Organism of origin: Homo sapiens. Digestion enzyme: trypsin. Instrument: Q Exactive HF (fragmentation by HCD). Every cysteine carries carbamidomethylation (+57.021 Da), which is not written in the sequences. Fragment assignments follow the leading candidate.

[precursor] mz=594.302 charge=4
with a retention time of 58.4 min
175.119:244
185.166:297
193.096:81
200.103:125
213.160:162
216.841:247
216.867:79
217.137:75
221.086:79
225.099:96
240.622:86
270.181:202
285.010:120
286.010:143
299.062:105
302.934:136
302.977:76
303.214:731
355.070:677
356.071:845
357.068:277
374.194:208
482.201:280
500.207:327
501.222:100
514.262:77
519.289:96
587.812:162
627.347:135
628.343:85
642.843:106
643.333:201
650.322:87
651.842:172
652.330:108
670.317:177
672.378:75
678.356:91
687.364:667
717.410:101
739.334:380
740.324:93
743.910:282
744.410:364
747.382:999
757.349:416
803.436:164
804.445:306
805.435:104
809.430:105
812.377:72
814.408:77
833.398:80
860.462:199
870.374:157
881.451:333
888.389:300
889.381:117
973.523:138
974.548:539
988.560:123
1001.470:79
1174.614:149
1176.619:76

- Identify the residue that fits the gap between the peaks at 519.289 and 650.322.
  The two peaks differ by 131.033; this matches methionine (M), residue mass 131.040.

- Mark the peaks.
  175.12 = y1, 303.21 = y2, 519.29 = y4, 650.32 = y5, 747.38 = y6, 374.19 = y6²⁺, 860.46 = y7, 988.56 = y8, 1174.61 = y10, 587.81 = y10²⁺, 651.84 = y11²⁺, 687.36 = y12²⁺, 743.91 = y13²⁺, 809.43 = y14²⁺, 881.45 = y16²⁺, 225.10 = b2, 500.21 = b5, 670.32 = b7, 757.35 = b8, 888.39 = b9, 1001.47 = b10, 814.41 = b16²⁺, 642.84 = y11-H2O²⁺, 643.33 = y11-NH3²⁺, 678.36 = y12-H2O²⁺, 482.20 = b5-H2O, 739.33 = b8-H2O, 870.37 = b9-H2O, 200.10 = internal AQ, 744.41 = y13²⁺ 13C

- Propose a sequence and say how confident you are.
  HSTSSIGSMLAQADKLPMTDKR (99%)

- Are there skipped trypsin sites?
  No cut occurred after K15 and K21, so the count is 2.

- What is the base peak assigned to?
  m/z 747.382 = y6; the last 6 residues (PMTDKR), charge 1+.

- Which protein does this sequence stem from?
  Histone-lysine N-methyltransferase 2A (KMT2A, Q03164), residues 1001 to 1022.

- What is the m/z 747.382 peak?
  m/z 747.382 is identified as y6, representing the last 6 residues (PMTDKR), charge 1+.